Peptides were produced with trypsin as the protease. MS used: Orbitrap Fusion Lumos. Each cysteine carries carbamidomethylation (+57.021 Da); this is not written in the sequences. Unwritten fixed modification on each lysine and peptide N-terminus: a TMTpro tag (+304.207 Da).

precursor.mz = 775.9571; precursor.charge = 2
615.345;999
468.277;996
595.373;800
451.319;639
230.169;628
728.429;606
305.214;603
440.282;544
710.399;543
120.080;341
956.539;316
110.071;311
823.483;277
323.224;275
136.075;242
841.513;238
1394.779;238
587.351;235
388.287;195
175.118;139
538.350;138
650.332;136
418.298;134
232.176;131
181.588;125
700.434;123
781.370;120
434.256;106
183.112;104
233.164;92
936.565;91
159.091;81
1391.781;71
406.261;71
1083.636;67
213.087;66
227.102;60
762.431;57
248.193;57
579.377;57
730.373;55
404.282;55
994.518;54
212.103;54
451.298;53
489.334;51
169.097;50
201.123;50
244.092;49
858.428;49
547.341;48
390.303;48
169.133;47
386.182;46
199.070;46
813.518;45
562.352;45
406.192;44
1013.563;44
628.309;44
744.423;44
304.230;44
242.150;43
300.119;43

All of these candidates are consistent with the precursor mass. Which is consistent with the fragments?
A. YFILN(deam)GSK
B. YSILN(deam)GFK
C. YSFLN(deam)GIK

It's A: YFILN(deam)GSK.

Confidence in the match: almost certain
Fragment annotation:
451.32,y1
538.35,y2
595.37,y3
710.40,y4
823.48,y5
936.57,y6
1083.64,y7
468.28,b1
615.35,b2
728.43,b3
841.51,b4
956.54,b5
1013.56,b6
440.28,a1
587.35,a2
700.43,a3
813.52,a4
120.08,imm. F
136.08,imm. Y
305.21,cleaved tag